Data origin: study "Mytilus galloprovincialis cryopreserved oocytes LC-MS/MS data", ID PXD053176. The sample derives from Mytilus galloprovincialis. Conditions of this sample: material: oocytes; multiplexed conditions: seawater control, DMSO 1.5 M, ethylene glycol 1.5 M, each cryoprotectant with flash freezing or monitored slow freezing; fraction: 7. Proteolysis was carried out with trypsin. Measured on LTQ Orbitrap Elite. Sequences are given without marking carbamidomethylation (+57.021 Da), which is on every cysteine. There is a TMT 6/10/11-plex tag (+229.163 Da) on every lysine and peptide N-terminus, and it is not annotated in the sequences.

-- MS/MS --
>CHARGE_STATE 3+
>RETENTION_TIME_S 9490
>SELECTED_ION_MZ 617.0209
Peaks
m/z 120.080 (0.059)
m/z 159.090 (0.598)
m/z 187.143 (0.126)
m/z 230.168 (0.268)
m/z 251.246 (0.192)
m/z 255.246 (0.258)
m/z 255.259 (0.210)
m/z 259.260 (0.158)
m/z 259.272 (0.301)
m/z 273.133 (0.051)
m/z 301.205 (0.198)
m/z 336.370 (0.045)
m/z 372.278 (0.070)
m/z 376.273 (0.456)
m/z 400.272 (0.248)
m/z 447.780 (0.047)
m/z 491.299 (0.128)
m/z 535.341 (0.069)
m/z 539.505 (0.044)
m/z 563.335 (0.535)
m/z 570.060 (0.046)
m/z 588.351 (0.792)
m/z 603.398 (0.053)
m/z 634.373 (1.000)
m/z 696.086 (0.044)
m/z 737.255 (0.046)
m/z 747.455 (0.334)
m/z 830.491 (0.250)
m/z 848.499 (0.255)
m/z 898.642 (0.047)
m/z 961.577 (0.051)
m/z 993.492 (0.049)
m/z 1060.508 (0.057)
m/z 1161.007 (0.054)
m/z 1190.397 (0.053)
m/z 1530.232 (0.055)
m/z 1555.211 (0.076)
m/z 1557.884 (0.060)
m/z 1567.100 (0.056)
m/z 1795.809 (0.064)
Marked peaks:
ion	m/z
y1	376.273
y2	491.299
y3	588.351
b1	301.205
b2	400.272
b3	563.335
b4	634.373
b5	747.455
b6	848.499
b7	961.577
b6-H2O	830.491
a2	372.278
a3	535.341
imm. W	159.090
whole tag	230.168
Rank 1: AVYAITLNWPDK
Confidence in the match: 99%
Elemental formula: C82[13C]8H139N17[15N]2O22; Calculated monoisotopic mass: 1848.0551 Da; Precursor error: -7.7 ppm; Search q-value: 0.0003; Protein: alpha-L-fucosidase (MGAL_10B023659, A0A8B6H9T5); Residues: 408-419; Precursor neutral mass: 1848.041 Da; Stretches of unproven order: N8-W9